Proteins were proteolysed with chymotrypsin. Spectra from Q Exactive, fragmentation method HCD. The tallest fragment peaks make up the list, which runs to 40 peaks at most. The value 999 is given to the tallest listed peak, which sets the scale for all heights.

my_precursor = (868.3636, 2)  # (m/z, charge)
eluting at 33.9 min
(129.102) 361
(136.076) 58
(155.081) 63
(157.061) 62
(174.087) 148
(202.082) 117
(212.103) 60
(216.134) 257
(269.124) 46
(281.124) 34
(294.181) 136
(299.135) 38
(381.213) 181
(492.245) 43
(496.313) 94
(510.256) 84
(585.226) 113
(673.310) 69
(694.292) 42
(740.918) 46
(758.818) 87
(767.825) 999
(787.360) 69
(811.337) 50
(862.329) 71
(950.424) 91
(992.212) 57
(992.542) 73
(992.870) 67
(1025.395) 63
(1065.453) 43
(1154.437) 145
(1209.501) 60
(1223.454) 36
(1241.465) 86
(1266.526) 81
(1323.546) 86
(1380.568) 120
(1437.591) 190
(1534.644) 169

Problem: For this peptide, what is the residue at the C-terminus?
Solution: Phenylalanine (F).

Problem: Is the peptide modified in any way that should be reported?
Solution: Nope.

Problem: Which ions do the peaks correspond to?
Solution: y15²⁺ (767.83), int SK (216.13), y14 (1437.59), y3 (381.21), y15 (1534.64), a2 (174.09), y2 (294.18), y13 (1380.57), b2 (202.08), y7 (950.42), y15-H2O²⁺ (758.82), y12 (1323.55), y4 (510.26), y11 (1266.53), y6 (787.36), int PG (155.08), int PGG (212.10), y10 (1209.50), imm(Y) (136.08), y16²⁺ (811.34), int PGGG (269.12), y4-H2O (492.25), y8 (1065.45), b3 (299.14), b3-H2O (281.12)

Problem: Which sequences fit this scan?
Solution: NSPGGGGGSDYNYESKF
Reliability: 0.99

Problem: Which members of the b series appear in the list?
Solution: b2 and b3.

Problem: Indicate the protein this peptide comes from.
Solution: Interleukin enhancer-binding factor 3 (ILF3, Q12906), residues 791 to 807.

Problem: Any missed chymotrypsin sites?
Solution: 2 found, after Y11 and Y13.

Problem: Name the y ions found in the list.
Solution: y2, y3, y4, y6, y7, y8, y10, y11, y12, y13, y14, y15 and y16.